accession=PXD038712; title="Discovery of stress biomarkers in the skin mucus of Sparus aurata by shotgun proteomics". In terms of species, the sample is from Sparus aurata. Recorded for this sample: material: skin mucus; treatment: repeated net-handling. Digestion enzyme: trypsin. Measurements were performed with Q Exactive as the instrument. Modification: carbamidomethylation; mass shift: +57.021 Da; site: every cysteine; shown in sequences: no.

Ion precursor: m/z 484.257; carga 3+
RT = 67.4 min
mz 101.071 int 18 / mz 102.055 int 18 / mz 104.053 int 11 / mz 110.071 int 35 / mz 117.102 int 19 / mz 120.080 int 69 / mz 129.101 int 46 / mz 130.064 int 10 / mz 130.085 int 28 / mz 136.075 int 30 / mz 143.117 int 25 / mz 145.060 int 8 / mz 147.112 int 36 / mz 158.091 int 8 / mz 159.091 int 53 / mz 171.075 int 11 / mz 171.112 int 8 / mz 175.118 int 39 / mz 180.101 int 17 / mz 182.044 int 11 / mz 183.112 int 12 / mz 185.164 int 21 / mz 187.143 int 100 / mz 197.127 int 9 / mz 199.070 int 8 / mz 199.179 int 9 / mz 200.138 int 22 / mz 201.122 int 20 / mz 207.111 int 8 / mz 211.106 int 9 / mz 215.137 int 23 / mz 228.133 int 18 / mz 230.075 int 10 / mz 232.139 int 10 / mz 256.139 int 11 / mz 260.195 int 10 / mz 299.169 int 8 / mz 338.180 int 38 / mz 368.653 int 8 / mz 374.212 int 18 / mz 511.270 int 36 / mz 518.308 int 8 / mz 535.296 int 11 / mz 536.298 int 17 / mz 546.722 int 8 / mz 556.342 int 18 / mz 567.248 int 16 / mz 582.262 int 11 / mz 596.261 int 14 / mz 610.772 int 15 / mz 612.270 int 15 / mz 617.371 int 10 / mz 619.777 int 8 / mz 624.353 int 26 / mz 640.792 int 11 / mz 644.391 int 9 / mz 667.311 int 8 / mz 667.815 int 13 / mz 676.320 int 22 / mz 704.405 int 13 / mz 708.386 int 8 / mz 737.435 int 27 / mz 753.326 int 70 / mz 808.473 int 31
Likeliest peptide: VQDNWALIHAQR (99%)
Mods: none | Elemental formula: C64H99N21O18 | Share of listed intensity explained: 27% | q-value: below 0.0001 | Protein's organism: Sparus aurata | Order not fixed by the main ion series: V1-Q2, D3-W5, A10-Q11
Peak annotations:
175.12,y1
374.21,y3
511.27,y4
256.14,y4++
624.35,y5
737.44,y6
808.47,y7
228.13,b2
158.09,y1-NH3
211.11,b2-NH3
200.14,a2
101.07,imm Q
110.07,imm H
159.09,imm W